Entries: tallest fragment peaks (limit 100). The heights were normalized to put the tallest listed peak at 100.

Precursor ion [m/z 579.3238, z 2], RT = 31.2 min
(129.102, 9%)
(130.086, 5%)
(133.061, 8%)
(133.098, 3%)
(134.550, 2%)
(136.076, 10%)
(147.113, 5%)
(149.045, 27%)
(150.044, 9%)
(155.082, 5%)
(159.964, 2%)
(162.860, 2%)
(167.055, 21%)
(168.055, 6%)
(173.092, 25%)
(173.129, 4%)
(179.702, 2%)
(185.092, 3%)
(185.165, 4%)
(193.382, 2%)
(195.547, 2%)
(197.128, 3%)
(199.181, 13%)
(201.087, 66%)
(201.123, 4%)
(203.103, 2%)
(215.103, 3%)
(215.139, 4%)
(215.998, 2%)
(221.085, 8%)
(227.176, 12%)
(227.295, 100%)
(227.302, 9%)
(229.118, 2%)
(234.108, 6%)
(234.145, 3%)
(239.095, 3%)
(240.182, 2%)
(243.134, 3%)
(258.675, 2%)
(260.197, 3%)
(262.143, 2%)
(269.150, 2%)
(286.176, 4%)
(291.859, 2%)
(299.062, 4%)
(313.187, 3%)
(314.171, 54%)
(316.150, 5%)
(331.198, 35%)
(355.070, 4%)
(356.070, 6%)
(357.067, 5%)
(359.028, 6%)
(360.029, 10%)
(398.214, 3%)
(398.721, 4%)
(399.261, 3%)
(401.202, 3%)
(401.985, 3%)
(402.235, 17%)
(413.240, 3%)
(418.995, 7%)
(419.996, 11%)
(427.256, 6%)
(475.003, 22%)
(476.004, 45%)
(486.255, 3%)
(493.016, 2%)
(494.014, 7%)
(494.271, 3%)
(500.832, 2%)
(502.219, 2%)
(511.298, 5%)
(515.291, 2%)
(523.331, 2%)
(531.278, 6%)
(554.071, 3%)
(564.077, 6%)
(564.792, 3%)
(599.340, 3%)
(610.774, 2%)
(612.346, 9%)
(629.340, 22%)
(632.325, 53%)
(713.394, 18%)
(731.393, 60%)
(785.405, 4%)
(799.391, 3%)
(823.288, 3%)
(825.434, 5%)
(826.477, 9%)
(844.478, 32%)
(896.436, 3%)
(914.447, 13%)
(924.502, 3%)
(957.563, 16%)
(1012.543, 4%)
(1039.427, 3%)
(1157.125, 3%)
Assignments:
147.113 → y1 +K
234.145 → y2 +S
331.198 → y3 +P
402.235 → y4 +A
531.278 → y5 +E
632.325 → y6 +T
731.393 → y7 +V
844.478 → y8 +L
957.563 → y9 +L
201.087 → b2 +AE
314.171 → b3 +L
427.256 → b4 +L
924.502 → b9
129.102 → y1-H2O
130.086 → y1-NH3
313.187 → y3-H2O
173.092 → a2
286.176 → a3
399.261 → a4
173.129 → int(VT-CO)
185.092 → int(PS)
199.181 → int(LL-CO)
201.123 → int(VT)
215.139 → int(EL-CO)
227.176 → int(LL)
243.134 → int(EL)
401.202 → int(VTEA)
Sequence: AELLVTEAPSK
Chance of being right: 99%
Calculated monoisotopic mass: 1156.6340 Da
Bonds covered: 9 of 10
Protein match: Basement membrane-specific heparan sulfate proteoglycan core protein (HSPG2, P98160)
Organism: Homo sapiens
Measured neutral mass: 1156.633 Da

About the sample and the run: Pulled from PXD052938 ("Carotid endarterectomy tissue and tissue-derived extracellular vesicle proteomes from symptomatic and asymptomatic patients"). Species sampled: Homo sapiens. Enzyme: trypsin. The peptide ions were fragmented by HCD; the mass spectrometer was Orbitrap Exploris 480.